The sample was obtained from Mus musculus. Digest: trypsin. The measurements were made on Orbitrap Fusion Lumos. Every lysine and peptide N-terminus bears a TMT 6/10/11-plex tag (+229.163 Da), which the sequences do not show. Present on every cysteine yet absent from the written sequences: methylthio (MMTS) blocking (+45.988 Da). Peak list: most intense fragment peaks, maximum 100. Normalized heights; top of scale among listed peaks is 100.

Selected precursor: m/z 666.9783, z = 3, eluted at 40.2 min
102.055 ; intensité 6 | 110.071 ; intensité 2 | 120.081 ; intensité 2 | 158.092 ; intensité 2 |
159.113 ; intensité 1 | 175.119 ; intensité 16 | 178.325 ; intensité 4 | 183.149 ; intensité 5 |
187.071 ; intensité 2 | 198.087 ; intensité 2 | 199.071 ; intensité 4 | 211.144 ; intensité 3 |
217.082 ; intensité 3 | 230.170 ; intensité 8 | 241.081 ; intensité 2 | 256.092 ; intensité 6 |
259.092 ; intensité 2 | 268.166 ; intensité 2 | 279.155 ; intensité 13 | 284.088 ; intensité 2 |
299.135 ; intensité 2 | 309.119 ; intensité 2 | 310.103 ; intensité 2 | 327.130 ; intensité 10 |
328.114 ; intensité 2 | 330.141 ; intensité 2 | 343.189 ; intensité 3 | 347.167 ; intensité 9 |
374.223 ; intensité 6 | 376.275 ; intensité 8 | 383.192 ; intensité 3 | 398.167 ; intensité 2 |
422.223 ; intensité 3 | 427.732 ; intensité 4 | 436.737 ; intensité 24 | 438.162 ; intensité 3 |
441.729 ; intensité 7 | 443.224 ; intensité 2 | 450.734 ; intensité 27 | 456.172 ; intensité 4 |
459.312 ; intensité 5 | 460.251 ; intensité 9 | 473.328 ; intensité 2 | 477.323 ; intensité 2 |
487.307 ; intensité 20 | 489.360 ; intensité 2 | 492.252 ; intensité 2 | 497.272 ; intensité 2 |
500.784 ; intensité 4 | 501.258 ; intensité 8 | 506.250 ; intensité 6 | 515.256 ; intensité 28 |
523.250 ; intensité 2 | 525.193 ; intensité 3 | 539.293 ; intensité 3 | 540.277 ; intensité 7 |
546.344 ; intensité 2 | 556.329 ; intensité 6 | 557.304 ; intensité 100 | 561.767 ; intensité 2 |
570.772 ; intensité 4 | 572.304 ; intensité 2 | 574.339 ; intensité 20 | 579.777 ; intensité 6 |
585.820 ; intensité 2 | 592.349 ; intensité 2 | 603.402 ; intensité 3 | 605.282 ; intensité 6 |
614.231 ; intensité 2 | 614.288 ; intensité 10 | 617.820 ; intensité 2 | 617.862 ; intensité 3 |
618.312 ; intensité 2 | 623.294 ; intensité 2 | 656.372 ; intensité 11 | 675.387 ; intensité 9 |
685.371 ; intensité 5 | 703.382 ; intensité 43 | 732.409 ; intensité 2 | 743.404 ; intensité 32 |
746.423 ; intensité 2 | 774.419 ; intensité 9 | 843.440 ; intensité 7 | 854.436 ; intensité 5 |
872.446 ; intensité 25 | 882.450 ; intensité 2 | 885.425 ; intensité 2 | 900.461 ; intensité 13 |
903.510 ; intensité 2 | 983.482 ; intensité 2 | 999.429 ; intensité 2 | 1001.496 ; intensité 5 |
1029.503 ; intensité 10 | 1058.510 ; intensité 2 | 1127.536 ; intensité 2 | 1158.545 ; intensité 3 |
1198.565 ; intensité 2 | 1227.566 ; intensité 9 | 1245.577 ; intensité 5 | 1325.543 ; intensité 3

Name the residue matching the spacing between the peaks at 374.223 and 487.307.
The residue mass of leucine or isoleucine (L/I) is 113.084, which matches the gap of 113.084.

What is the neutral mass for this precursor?
1997.913 Da; that is (m/z − 1.00728) times 3.

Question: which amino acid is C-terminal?
Arginine (R).

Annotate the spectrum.
y1 +R	175.119
y3 +GD	347.167
y4 +L	460.251
y5 +P	557.304
y5++	279.155
y6 +V	656.372
y7 +S	743.404
y8 +E	872.446
y9 +E	1001.496
y10 +G	1058.510
b2 +GS	374.223
b3 +I	487.307
b4 +S	574.339
b5 +E	703.382
b6 +A	774.419
y1-NH3	158.092
y3-NH3	330.141
y4-NH3	443.224
y5-H2O	539.293
y5-NH3	540.277
y8-H2O	854.436
y9-H2O	983.482
y11-H3PO4	1127.536
y12-H3PO4	1198.565
b4-H2O	556.329
b5-H2O	685.371
b7-H3PO4	843.440
b8-H3PO4	900.461
b9-H3PO4	1029.503
b10-H3PO4	1158.545
b11-H3PO4	1245.577
b11-H2O	1325.543
a3	459.312
a4	546.344
a5	675.387
a6	746.423
int PL-CO	183.149
int GE	187.071
int SE-H2O	199.071
int PL	211.144
int SE	217.082
int EE-H2O	241.081
int EE	259.092
int PLG	268.166
int PLGD	383.192
immonium E	102.055
intact tag	230.170

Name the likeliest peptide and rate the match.
GSISEAS[Phospho]GEESVPLGDR [0.99]

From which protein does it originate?
Junctional sarcoplasmic reticulum protein 1 (Jsrp1, Q3MI48), residues 222 to 238.